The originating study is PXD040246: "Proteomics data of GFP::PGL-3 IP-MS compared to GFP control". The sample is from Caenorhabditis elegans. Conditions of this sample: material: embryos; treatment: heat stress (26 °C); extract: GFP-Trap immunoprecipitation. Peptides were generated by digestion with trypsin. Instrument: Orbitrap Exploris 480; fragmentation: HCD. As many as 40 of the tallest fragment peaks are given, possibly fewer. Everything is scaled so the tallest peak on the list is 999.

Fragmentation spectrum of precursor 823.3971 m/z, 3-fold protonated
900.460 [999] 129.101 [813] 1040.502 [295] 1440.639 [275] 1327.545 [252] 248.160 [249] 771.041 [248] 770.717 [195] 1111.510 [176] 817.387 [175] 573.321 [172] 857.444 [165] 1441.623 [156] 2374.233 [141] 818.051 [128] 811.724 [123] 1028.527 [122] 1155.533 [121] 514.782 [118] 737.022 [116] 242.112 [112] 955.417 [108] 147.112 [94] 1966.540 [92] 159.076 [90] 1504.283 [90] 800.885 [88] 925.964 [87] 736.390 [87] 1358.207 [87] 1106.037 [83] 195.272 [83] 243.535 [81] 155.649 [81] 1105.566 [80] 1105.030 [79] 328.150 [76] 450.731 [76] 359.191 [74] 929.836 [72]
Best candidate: GTTEGGDHLSNEELKPTEPVETK (0.99)
PTMs: none
Theoretical neutral mass: 2467.1714 Da
Error: -0.8 ppm
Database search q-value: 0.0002
Species: Caenorhabditis elegans
Measured neutral mass: 2467.169 Da
Matched peaks: 900.460 (y(8)), 129.101 (y(1)-H2O), 1040.502 (y(19) 2+), 1440.639 (b(14)), 1327.545 (b(13)), 248.160 (y(2)), 817.387 (p-H2O 3+), 573.321 (y(5)), 857.444 (y(15) 2+), 1155.533 (y(21) 2+), 514.782 (y(9) 2+), 737.022 (y(20) 3+), 242.112 (b(3)-H2O), 955.417 (b(10)), 147.112 (y(1)), 159.076 (b(2)), 925.964 (y(16) 2+), 1105.030 (y(20) 2+), 328.150 (int(PTE)), 450.731 (y(8) 2+), 359.191 (y(3)-H2O)